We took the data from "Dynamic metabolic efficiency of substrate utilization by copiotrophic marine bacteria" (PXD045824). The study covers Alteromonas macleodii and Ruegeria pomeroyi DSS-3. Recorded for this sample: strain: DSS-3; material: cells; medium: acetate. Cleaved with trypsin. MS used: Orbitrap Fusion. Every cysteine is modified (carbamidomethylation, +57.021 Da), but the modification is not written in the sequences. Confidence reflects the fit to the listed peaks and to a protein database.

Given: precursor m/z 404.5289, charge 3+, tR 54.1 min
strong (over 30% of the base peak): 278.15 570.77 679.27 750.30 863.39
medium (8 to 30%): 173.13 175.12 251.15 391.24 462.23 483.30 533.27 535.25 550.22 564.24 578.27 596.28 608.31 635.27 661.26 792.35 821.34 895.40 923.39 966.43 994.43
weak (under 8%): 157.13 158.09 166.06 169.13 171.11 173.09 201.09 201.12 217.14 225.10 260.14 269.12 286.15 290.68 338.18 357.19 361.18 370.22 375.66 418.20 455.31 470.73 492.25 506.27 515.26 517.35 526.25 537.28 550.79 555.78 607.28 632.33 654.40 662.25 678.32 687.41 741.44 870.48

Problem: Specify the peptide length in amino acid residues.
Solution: 10 amino acid residues.

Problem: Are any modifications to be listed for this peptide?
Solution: No, nothing to report.

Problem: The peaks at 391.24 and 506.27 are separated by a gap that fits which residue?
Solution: gap=115.03; residue=aspartate (D); residue mass=115.03

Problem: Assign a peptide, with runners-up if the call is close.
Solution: AAERYDDIMK [very high]

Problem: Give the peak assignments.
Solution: 260.14 = y2-H2O+; 278.15 = y2+; 391.24 = y3+; 470.73 = y7++; 506.27 = y4+; 526.25 = y8-H2O++; 535.25 = y8++; 570.77 = y9++; 821.34 = b7+
Another precursor seems to contribute: IHSGGGSILPTEESHITKR/5 at m/z 404.62, with 175.12 = y1+; 251.15 = b2+; 338.18 = b3+; 517.35 = y4+; 596.28 = b7+; 654.40 = y5+; 741.44 = y6+; 870.48 = y7+